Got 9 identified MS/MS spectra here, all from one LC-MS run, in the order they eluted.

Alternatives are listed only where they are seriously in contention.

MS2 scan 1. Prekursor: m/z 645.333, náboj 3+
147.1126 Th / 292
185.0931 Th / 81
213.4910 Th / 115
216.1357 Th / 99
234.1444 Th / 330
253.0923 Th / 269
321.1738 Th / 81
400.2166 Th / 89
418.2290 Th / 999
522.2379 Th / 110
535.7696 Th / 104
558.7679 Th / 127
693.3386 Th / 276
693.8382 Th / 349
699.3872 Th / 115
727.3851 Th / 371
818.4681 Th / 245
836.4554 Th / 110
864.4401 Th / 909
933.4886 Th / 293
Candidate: LRNANSAHHDSVTLPSSK
ID confidence: high, 90%
Modified residues: none; Formula: C80H132N28O28; Cleavages seen: 8 of 17; Protein match: Small ribosomal subunit protein uS8 (rpsH, A0A4Y4B6G3); Stretches of unproven order: L1-A7, S11-L14
Assignments:
147.1126 Th / 292 y(1)
185.0931 Th / 81 internal PS
213.4910 Th / 115 ?
216.1357 Th / 99 y(2)-18
234.1444 Th / 330 y(2)
253.0923 Th / 269 internal HD
321.1738 Th / 81 y(3)
400.2166 Th / 89 y(4)-18
418.2290 Th / 999 y(4)
522.2379 Th / 110 ?
535.7696 Th / 104 ?
558.7679 Th / 127 b(10)^2
693.3386 Th / 276 b(13)-18^2
693.8382 Th / 349 b(13)-18^2 13C
699.3872 Th / 115 a(7)
727.3851 Th / 371 b(7)
818.4681 Th / 245 y(8)
836.4554 Th / 110 ?
864.4401 Th / 909 b(8)
933.4886 Th / 293 y(9)

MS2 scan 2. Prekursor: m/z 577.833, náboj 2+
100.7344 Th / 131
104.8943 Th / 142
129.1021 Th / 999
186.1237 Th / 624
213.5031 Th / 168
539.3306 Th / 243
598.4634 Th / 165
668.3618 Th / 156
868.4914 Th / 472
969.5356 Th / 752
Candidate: GKTSIEPLGPR
ID confidence: high, 90%
Modified residues: none; Formula: C50H87N15O16; Cleavages seen: 3 of 10; Stretches of unproven order: G1-K2, S4-E6, P7-R11
Assignments:
100.7344 Th / 131 ?
104.8943 Th / 142 ?
129.1021 Th / 999 ?
186.1237 Th / 624 b(2)
213.5031 Th / 168 ?
539.3306 Th / 243 y(5)
598.4634 Th / 165 ?
668.3618 Th / 156 ?
868.4914 Th / 472 y(8)
969.5356 Th / 752 y(9)

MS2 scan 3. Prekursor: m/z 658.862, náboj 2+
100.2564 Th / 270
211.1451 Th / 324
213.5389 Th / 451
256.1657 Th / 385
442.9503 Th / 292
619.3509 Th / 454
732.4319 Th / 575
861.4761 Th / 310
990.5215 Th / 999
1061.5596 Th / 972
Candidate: AALAEELSTQRK
ID confidence: high, 90%
Modified residues: none; Formula: C55H97N17O20; Cleavages seen: 5 of 11; Protein match: Cell division ATP-binding protein FtsE (ftsE, A0A4Y4B7T2); Stretches of unproven order: A1-L3, S8-K12
Assignments:
100.2564 Th / 270 ?
211.1451 Th / 324 ?
213.5389 Th / 451 ?
256.1657 Th / 385 b(3)
442.9503 Th / 292 ?
619.3509 Th / 454 y(5)
732.4319 Th / 575 y(6)
861.4761 Th / 310 y(7)
990.5215 Th / 999 y(8)
1061.5596 Th / 972 y(9)

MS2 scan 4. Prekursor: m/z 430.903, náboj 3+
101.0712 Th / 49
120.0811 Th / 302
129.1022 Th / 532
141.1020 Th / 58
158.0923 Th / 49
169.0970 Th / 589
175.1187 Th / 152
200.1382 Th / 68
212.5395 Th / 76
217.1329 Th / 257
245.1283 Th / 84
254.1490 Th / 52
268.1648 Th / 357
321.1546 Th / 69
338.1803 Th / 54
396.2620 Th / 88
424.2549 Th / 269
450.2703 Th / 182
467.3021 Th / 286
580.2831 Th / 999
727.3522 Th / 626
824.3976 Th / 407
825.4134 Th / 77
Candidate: AKPAVPFGGQYR
ID confidence: very high, 98%
Modified residues: none; Formula: C60H91N17O15; Cleavages seen: 6 of 11; Stretches of unproven order: A1-K2, P3-V5, G8-Q10
Assignments:
101.0712 Th / 49 imm. Q
120.0811 Th / 302 imm. F
129.1022 Th / 532 ?
141.1020 Th / 58 internal PA-28
158.0923 Th / 49 y(1)-17
169.0970 Th / 589 internal PA
175.1187 Th / 152 y(1)
200.1382 Th / 68 b(2)
212.5395 Th / 76 ?
217.1329 Th / 257 internal PF-28
245.1283 Th / 84 internal PF
254.1490 Th / 52 ?
268.1648 Th / 357 internal PAV
321.1546 Th / 69 y(2)-17
338.1803 Th / 54 y(2)
396.2620 Th / 88 internal KPAV
424.2549 Th / 269 ?
450.2703 Th / 182 b(5)-17
467.3021 Th / 286 b(5)
580.2831 Th / 999 y(5)
727.3522 Th / 626 y(6)
824.3976 Th / 407 y(7)
825.4134 Th / 77 ?

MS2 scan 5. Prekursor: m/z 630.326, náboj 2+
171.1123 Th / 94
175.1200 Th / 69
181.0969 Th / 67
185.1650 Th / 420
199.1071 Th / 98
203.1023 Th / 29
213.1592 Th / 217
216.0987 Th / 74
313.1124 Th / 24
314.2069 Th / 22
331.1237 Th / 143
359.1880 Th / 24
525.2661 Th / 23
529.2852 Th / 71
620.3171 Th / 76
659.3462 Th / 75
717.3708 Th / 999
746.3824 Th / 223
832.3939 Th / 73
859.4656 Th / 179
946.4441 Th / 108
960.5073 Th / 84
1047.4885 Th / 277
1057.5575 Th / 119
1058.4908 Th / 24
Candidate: VLTNDPGTGVMR
ID confidence: very high, 99%
Modified residues: none; Formula: C52H90N16O18S; Cleavages seen: 6 of 11; Protein match: Urocanate hydratase (hutU, A0AAJ6ANV2); Stretches of unproven order: V1-L2, G7-M11
Assignments:
171.1123 Th / 94 ?
175.1200 Th / 69 y(1)
181.0969 Th / 67 ?
185.1650 Th / 420 a(2)
199.1071 Th / 98 ?
203.1023 Th / 29 ?
213.1592 Th / 217 b(2)
216.0987 Th / 74 internal TN
313.1124 Th / 24 internal TND-18
314.2069 Th / 22 b(3)
331.1237 Th / 143 internal TND
359.1880 Th / 24 y(7)^2
525.2661 Th / 23 b(5)-18
529.2852 Th / 71 ?
620.3171 Th / 76 y(6)
659.3462 Th / 75 ?
717.3708 Th / 999 y(7)
746.3824 Th / 223 ?
832.3939 Th / 73 y(8)
859.4656 Th / 179 ?
946.4441 Th / 108 y(9)
960.5073 Th / 84 ?
1047.4885 Th / 277 y(10)
1057.5575 Th / 119 ?
1058.4908 Th / 24 ?

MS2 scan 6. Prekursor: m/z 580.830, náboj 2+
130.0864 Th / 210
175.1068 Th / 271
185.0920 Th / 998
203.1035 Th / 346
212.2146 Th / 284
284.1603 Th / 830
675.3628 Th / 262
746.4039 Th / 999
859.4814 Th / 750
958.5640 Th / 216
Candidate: TTVIATQDLAK
ID confidence: high, 90%
Modified residues: none; Formula: C50H89N13O18; Cleavages seen: 4 of 10; Stretches of unproven order: T6-K11
Assignments:
130.0864 Th / 210 y(1)-17
175.1068 Th / 271 a(2)
185.0920 Th / 998 b(2)-18
203.1035 Th / 346 b(2)
212.2146 Th / 284 ?
284.1603 Th / 830 b(3)-18
675.3628 Th / 262 y(6)
746.4039 Th / 999 y(7)
859.4814 Th / 750 y(8)
958.5640 Th / 216 y(9)

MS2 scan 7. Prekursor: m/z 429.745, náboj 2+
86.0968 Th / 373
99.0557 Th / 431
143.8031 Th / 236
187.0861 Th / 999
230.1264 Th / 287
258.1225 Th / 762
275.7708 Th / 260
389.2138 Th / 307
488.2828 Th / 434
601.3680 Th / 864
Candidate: AWLVGGQK
ID confidence: high, 90%
Modified residues: none; Formula: C40H63N11O10; Cleavages seen: 3 of 7; Stretches of unproven order: A1-W2, G5-K8
Assignments:
86.0968 Th / 373 imm. L/I
99.0557 Th / 431 ?
143.8031 Th / 236 ?
187.0861 Th / 999 ?
230.1264 Th / 287 a(2)
258.1225 Th / 762 b(2)
275.7708 Th / 260 ?
389.2138 Th / 307 y(4)
488.2828 Th / 434 y(5)
601.3680 Th / 864 y(6)

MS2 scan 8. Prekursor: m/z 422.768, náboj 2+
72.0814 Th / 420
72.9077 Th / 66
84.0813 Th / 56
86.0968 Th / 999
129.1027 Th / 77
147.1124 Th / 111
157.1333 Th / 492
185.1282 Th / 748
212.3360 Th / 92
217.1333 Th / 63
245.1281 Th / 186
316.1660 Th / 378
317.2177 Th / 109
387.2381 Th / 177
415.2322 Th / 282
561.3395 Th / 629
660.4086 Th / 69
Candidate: LAVPFAVK
ID confidence: very high, 99%
Modified residues: none; Formula: C42H69N9O9; Cleavages seen: 4 of 7; Protein match: 4-hydroxy-tetrahydrodipicolinate reductase (dapB, A0A4Y4BDY4); Stretches of unproven order: L1-A2, P4-F5, A6-V7
Assignments:
72.0814 Th / 420 imm. V
72.9077 Th / 66 ?
84.0813 Th / 56 imm. K-17
86.0968 Th / 999 imm. L/I
129.1027 Th / 77 y(1)-18
147.1124 Th / 111 y(1)
157.1333 Th / 492 a(2)
185.1282 Th / 748 b(2)
212.3360 Th / 92 ?
217.1333 Th / 63 internal PF-28
245.1281 Th / 186 internal PF
316.1660 Th / 378 internal PFA
317.2177 Th / 109 y(3)
387.2381 Th / 177 ?
415.2322 Th / 282 internal AVPF
561.3395 Th / 629 y(5)
660.4086 Th / 69 y(6)

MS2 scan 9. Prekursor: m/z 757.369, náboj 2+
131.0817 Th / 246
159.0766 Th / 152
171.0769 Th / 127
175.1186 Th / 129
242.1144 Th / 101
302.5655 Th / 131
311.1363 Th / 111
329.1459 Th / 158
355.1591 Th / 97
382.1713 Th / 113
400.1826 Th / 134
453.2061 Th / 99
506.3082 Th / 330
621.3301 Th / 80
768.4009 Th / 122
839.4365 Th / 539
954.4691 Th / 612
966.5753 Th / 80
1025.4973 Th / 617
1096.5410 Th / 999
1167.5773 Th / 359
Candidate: SASTAAADAFDAFLR
ID confidence: very high, 99%
Modified residues: none; Formula: C66H100N18O23; Cleavages seen: 10 of 14; Stretches of unproven order: S1-A2, S3-T4, A12-L14
Assignments:
131.0817 Th / 246 a(2)
159.0766 Th / 152 b(2)
171.0769 Th / 127 ?
175.1186 Th / 129 y(1)
242.1144 Th / 101 ?
302.5655 Th / 131 ?
311.1363 Th / 111 ?
329.1459 Th / 158 b(4)-18
355.1591 Th / 97 ?
382.1713 Th / 113 ?
400.1826 Th / 134 b(5)-18
453.2061 Th / 99 ?
506.3082 Th / 330 y(4)
621.3301 Th / 80 y(5)
768.4009 Th / 122 y(6)
839.4365 Th / 539 y(7)
954.4691 Th / 612 y(8)
966.5753 Th / 80 ?
1025.4973 Th / 617 y(9)
1096.5410 Th / 999 y(10)
1167.5773 Th / 359 y(11)

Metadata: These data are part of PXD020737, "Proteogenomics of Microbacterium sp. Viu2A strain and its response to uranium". Material from Microbacterium sp. was analysed. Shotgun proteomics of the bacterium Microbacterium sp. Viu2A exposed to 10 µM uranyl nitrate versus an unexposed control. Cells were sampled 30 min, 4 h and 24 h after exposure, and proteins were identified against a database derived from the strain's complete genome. Sample conditions: strain: Viu2A. Peptides were produced with trypsin as the protease. The spectra were recorded on Q Exactive HF.